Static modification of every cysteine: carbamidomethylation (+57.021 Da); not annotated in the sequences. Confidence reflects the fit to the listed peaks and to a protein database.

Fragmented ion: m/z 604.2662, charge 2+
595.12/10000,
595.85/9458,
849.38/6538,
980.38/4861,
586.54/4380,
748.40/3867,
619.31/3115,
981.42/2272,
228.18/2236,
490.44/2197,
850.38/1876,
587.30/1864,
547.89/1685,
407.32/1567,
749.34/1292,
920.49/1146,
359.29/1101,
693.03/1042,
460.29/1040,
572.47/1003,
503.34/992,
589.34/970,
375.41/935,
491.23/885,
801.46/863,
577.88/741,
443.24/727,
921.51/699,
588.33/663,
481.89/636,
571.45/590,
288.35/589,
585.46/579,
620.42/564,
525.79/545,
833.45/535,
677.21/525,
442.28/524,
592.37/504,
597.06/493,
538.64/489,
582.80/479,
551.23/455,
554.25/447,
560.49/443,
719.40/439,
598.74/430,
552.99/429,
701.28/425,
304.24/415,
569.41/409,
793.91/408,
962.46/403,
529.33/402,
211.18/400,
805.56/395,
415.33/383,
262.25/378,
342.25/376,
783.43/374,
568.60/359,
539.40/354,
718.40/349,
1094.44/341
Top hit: LNMTEEDAER
Probability correct: 99%
Molecular formula: C47H78N14O21S
Monoisotopic mass: 1206.5187 Da
Error: -0.7 ppm
Backbone bonds with an ion: 8 of 9
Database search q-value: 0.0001
Measured neutral mass: 1206.518 Da
Stretches of unproven order: E9-R10
Fragment assignments: 304.24 (y2) | 375.41 (y3) | 619.31 (y5) | 748.40 (y6) | 849.38 (y7) | 980.38 (y8) | 1094.44 (y9) | 547.89 (y9²⁺) | 228.18 (b2) | 359.29 (b3) | 460.29 (b4) | 589.34 (b5) | 718.40 (b6) | 833.45 (b7) | 962.46 (y8-H2O) | 211.18 (b2-NH3) | 342.25 (b3-NH3) | 442.28 (b4-H2O) | 443.24 (b4-NH3) | 571.45 (b5-H2O) | 701.28 (b6-NH3) | 595.12 (p-H2O²⁺) | 620.42 (y5 13C) | 749.34 (y6 13C) | 850.38 (y7 13C) | 981.42 (y8 13C)

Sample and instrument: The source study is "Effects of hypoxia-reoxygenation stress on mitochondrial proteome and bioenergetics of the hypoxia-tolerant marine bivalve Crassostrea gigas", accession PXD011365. Source organism: Magallana gigas. Digestion protease: trypsin. Fragmentation = CID. MS2 resolution: low (0.5 m/z tolerance).